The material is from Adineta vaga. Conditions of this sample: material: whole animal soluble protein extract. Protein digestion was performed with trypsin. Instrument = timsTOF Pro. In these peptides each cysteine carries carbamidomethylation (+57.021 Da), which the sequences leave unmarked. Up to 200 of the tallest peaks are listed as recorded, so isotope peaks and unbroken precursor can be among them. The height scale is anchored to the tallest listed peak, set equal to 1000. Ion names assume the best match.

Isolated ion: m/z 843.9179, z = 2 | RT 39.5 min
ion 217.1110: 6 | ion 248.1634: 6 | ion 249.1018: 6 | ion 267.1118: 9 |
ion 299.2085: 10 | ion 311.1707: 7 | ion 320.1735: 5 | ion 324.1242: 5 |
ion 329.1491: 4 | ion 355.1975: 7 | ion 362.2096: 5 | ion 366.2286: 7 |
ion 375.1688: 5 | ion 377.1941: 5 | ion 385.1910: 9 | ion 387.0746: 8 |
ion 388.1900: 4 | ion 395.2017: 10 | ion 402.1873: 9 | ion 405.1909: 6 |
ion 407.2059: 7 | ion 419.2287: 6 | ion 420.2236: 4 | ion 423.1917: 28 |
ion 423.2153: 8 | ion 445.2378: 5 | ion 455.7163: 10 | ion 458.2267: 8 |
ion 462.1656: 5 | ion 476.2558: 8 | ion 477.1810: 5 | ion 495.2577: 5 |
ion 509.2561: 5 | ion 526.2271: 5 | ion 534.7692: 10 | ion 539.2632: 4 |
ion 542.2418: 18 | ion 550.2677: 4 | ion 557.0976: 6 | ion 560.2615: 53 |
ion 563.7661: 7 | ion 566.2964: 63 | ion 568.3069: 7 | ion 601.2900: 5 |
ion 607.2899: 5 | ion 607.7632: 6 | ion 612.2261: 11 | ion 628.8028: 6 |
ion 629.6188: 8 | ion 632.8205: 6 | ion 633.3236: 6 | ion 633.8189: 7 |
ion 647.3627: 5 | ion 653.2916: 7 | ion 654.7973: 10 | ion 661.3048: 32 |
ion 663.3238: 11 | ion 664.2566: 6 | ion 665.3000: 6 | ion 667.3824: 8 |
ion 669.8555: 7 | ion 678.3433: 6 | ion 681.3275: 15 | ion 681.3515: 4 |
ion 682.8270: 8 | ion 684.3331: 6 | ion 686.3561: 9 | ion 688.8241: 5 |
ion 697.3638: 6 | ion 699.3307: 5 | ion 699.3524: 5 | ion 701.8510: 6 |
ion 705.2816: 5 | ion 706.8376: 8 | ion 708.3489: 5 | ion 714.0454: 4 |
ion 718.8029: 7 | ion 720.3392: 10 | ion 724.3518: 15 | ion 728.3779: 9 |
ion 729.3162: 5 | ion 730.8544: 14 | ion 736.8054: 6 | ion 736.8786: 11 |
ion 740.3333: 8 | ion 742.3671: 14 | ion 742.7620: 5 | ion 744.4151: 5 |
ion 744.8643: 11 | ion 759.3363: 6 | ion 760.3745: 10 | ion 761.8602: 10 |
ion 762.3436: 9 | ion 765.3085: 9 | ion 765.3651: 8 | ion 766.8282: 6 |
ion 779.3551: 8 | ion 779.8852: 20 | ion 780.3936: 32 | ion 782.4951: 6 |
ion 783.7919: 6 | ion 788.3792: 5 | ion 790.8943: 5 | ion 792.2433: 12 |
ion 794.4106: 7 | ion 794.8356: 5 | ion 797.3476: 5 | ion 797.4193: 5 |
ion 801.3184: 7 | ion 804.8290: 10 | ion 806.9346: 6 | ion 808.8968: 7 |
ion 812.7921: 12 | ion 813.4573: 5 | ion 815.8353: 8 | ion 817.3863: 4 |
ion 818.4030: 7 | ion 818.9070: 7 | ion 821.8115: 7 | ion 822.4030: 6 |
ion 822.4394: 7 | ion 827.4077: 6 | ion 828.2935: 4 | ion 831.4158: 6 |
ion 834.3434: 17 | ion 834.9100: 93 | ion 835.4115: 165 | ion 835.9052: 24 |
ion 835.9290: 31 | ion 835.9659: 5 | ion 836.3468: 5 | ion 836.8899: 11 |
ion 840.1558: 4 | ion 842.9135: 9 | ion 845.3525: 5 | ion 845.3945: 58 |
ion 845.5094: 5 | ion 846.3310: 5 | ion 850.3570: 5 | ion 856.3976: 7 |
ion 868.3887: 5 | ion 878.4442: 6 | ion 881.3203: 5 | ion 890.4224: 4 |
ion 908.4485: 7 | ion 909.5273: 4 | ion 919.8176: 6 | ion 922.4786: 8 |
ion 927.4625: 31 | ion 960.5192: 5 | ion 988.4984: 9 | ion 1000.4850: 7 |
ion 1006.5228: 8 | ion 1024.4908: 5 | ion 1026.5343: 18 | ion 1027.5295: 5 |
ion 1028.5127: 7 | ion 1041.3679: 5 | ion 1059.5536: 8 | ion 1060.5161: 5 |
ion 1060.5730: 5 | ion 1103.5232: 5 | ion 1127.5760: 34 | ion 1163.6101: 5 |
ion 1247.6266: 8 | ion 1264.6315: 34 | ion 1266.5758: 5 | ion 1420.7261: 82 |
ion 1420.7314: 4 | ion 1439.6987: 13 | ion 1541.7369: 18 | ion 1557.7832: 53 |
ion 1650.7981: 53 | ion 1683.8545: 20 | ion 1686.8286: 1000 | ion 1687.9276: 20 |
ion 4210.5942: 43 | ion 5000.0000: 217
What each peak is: 248.1634 = y2, 362.2096 = y3, 419.2287 = y4, 566.2964 = y5, 681.3275 = y6, 780.3936 = y7, 927.4625 = y8, 1026.5343 = y9, 1127.5760 = y10, 1264.6315 = y11, 632.8205 = y11++, 1420.7261 = y13, 1557.7832 = y14, 267.1118 = b2, 423.1917 = b4, 560.2615 = b5, 661.3048 = b6, 760.3745 = b7, 1006.5228 = b9, 663.3238 = b12++, 1439.6987 = b13, 720.3392 = b13++, 455.7163 = y8-NH3++, 1247.6266 = y11-NH3, 701.8510 = y13-H2O++, 249.1018 = b2-H2O, 405.1909 = b4-H2O, 542.2418 = b5-H2O, 742.3671 = b7-H2O, 988.4984 = b9-H2O, 1103.5232 = b10-H2O, 761.8602 = b14-H2O++, 762.3436 = b14-NH3++, 834.9100 = p-H2O++, 835.4115 = p-NH3++, 1686.8286 = p, 633.3236 = y11++ M+1, 1027.5295 = y9 M+1
Proposed peptide: EHGVHTVFVDFGNTK (99%)
PTMs: none | Elemental formula: C76H111N21O23 | Monoisotopic mass: 1685.8162 Da | Intensity explained: 59% | Backbone bonds with an ion: 12 of 14 | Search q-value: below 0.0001 | Order taken from the database: G3-V4, T14-K15